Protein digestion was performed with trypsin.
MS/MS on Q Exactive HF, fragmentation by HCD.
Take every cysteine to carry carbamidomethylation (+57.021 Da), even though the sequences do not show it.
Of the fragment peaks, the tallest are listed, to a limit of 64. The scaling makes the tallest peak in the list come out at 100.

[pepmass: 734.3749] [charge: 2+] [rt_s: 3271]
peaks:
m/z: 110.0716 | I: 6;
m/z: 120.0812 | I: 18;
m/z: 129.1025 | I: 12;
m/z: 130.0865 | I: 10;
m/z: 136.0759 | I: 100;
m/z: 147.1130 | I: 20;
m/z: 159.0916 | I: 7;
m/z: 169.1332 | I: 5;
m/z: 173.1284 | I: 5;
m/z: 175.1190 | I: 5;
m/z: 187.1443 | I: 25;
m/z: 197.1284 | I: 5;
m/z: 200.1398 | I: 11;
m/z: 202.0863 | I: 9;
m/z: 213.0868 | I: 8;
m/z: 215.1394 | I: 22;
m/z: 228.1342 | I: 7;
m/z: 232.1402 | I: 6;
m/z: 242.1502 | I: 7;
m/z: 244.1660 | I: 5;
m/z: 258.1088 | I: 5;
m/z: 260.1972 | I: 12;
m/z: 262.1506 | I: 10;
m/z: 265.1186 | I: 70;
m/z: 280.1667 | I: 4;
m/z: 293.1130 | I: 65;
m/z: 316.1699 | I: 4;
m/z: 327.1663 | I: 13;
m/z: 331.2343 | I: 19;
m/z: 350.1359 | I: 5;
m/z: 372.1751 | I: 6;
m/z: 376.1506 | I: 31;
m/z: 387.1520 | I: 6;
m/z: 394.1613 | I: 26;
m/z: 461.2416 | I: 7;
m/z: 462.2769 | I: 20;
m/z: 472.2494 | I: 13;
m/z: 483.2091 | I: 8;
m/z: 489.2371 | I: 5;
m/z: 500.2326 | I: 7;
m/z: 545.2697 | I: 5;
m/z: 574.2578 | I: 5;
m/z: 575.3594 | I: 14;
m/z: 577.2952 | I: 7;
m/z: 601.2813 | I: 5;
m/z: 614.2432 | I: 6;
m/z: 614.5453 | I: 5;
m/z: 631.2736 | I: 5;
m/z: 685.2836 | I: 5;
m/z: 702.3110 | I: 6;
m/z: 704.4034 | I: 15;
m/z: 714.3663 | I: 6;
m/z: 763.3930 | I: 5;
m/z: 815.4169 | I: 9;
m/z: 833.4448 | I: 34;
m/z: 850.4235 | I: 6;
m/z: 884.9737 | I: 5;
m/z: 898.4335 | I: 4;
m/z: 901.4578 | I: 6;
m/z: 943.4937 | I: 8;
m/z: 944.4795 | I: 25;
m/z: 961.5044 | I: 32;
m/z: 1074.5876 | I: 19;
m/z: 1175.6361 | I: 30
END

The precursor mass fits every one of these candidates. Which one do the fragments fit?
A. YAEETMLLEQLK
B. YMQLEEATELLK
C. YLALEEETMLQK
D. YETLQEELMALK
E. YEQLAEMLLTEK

Answer: D

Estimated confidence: confident
Fragment assignments: 147.1130 [y1], 260.1972 [y2], 331.2343 [y3], 462.2769 [y4], 575.3594 [y5], 704.4034 [y6], 833.4448 [y7], 961.5044 [y8], 1074.5876 [y9], 1175.6361 [y10], 293.1130 [b2], 394.1613 [b3], 129.1025 [y1-H2O], 130.0865 [y1-NH3], 943.4937 [y8-H2O], 944.4795 [y8-NH3], 472.2494 [y8-H2O(2+)], 376.1506 [b3-H2O], 489.2371 [b4-H2O], 265.1186 [a2], 187.1443 [internal TL-CO], 197.1284 [internal TL-H2O], 215.1394 [internal TL], 242.1502 [internal LQ], 258.1088 [internal QE], 316.1699 [internal LMA], 372.1751 [internal EEL], 387.1520 [internal QEE], 500.2326 [internal LQEE], 136.0759 [immonium Y]